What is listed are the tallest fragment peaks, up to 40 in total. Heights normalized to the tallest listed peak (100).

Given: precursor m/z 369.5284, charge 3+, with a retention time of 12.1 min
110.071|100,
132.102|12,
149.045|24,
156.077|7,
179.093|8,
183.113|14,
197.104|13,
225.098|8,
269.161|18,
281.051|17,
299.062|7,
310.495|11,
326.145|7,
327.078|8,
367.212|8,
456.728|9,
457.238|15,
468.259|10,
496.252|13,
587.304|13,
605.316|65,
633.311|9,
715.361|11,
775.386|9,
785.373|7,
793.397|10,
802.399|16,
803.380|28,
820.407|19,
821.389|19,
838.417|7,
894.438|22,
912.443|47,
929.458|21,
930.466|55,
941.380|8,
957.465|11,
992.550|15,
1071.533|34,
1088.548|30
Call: QVREHTSHL
Reliability: probable
Modifications: none; Mass error: +0.5 ppm; Share of listed intensity explained: 31%; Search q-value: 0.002; Organism: Homo sapiens
Peak identities:
110.071 imm H
821.389 b7-NH3
820.407 b7-H2O
269.161 y2
457.238 y4
496.252 b4-NH3
132.102 y1
957.465 b8-H2O
633.311 b5-NH3
367.212 b3-NH3
838.417 b7
326.145 internal-HTS

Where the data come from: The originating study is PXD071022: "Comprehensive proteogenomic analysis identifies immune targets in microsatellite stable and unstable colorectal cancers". Sample from Homo sapiens. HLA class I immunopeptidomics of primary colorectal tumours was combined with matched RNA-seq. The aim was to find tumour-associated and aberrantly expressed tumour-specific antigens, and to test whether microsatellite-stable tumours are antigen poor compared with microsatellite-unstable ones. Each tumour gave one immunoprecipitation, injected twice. Sample conditions: material: primary tumor tissue (colon); clinical group: colorectal adenocarcinoma; extract: HLA class I peptides (W6/32 immunoprecipitation). Digestion protocol: none (no protease). Spectra from Orbitrap Ascend.